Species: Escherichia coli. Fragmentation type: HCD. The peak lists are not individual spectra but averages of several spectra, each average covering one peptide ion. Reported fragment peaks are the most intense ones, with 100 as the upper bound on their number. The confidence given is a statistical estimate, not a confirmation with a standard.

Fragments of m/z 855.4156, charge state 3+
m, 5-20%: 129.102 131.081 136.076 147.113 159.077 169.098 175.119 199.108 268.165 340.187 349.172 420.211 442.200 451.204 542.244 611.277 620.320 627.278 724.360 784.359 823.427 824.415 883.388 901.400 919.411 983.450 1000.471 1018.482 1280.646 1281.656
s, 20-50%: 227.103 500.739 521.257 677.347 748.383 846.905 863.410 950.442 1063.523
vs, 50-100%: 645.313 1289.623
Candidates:
#1 SASANNVSSTVVSAPELSDAGVTASDK [almost certain]
Mods: none; Elemental formula: C104H174N30O45; Theoretical neutral mass: 2563.2249 Da; Bond coverage: 14 of 26; Residues the ladder does not order: S1-A2, S3-T10, V12-A14, P15-E16, S25-D26
Peak annotations: 147.113 [y1], 349.172 [y3], 420.211 [y4], 521.257 [y5], 620.320 [y6], 677.347 [y7], 748.383 [y8], 863.410 [y9], 950.442 [y10], 1063.523 [y11], 1289.623 [y13], 645.313 [y13²⁺], 159.077 [b2], 919.411 [b10], 1018.482 [b11], 129.102 [y1-H2O], 627.278 [b7-NH3], 901.400 [b10-H2O], 1000.471 [b11-H2O], 131.081 [a2], 169.098 [int AP], 199.108 [int PE-CO], 227.103 [int PE], 340.187 [int PEL], 542.244 [int PELSD]